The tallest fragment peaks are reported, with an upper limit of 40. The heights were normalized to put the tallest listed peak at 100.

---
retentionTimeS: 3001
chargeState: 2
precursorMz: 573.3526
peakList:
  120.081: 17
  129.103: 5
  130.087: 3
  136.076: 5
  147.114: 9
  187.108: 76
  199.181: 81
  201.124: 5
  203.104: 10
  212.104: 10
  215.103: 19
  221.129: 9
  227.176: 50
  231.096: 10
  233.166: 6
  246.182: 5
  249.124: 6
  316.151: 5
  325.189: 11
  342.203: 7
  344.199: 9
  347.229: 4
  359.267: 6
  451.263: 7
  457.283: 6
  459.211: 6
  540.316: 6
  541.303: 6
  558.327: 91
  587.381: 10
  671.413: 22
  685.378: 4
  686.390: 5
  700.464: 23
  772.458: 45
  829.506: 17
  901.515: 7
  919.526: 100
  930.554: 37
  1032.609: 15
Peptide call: ILFTLPNLSK, probability 99%
Monoisotopic mass: 1144.6856 Da; Backbone bonds with an ion: 7 of 9; Order taken from the database: P6-N7, L8-S9
Peaks accounted for: 919.526 (y8) | 558.327 (y5) | 199.181 (a2) | 227.176 (b2) | 772.458 (y7) | 671.413 (y6) | 120.081 (immonium F) | 1032.609 (y9) | 325.189 (int(LPN)) | 212.104 (int(PN)) | 147.114 (y1) | 221.129 (int(FT-CO)) | 901.515 (y8-H2O) | 451.263 (y8-H2O^2) | 540.316 (y5-H2O) | 541.303 (y5-NH3) | 457.283 (b4-H2O) | 249.124 (int(FT)) | 201.124 (int(LS)) | 129.103 (y1-H2O) | 347.229 (y3) | 130.087 (y1-NH3)
Apparently also in the isolation window: DVTEIDILVK, 2+, precursor 572.83. Ions: 215.103 (b2) | 246.182 (y2) | 316.151 (b3) | 359.267 (y3) | 587.381 (y5) | 700.464 (y6) | 829.506 (y7) | 930.554 (y8)

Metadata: Sample source (organism): Homo sapiens. Fragmentation | HCD.